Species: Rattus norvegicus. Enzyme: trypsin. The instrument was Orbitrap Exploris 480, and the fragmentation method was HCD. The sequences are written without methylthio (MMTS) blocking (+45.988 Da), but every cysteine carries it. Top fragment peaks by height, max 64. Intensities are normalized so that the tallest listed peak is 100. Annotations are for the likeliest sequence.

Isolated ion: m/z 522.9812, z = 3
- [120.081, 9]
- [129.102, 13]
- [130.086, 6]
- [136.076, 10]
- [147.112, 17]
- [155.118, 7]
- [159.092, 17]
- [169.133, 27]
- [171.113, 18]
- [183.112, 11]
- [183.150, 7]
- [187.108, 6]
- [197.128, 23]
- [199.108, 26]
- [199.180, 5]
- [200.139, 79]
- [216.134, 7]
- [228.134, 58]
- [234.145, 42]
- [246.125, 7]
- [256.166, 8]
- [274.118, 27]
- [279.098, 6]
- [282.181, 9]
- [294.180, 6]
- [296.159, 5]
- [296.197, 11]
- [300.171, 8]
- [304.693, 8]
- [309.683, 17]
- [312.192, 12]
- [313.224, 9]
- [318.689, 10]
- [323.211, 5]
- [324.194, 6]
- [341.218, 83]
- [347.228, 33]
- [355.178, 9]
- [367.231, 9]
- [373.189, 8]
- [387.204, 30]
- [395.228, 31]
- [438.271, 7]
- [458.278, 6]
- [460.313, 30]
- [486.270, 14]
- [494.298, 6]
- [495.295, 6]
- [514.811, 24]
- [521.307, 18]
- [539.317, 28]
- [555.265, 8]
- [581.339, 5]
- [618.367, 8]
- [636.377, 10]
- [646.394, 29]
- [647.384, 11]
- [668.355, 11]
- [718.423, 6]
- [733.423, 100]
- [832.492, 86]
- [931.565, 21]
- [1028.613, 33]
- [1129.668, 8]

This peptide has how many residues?
A total of 14 residues.

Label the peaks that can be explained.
{"y1+ +K": 147.112, "y2+ +S": 234.145, "y3+ +I": 347.228, "y4+ +L": 460.313, "y5+ +W": 646.394, "y6+ +S": 733.423, "y7+ +V": 832.492, "y8+ +V": 931.565, "y9+ +P": 1028.613, "y9++": 514.811, "y10+ +T": 1129.668, "b2+ +NL": 228.134, "b3+ +L": 341.218, "b4+ +P": 438.271, "b5+ +T": 539.317, "b6+ +P": 636.377, "y1-H2O+": 129.102, "y1-NH3+": 130.086, "y2-H2O+": 216.134, "b3-H2O+": 323.211, "b3-NH3+": 324.194, "b5-H2O+": 521.307, "b6-H2O+": 618.367, "a2+": 200.139, "a3+": 313.224, "int. PV-CO": 169.133, "int. PT-CO": 171.113, "int. VS": 187.108, "int. PV": 197.128, "int. PT": 199.108, "int. SW-CO": 246.125, "int. SW": 274.118, "int. LPT-H2O": 294.180, "int. PTP": 296.159, "int. PVV": 296.197, "int. WL": 300.171, "int. LPT": 312.192, "int. VSW-H2O": 355.178, "int. VSW": 373.189, "int. SWL": 387.204, "int. PTPV": 395.228, "int. VSWL": 486.270, "int. PTPVV": 494.298, "imm(W)": 159.092}

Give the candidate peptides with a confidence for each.
NLLPTPVVSWLISK (firm)

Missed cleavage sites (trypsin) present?
There are none.

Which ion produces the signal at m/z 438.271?
m/z 438.271 is identified as b4+, representing the first 4 residues (NLLP), charge 1+.

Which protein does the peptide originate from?
Flavin-containing monooxygenase 1 (Fmo1, P36365), residues 245 to 258.

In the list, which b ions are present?
b2, b3, b4, b5 and b6.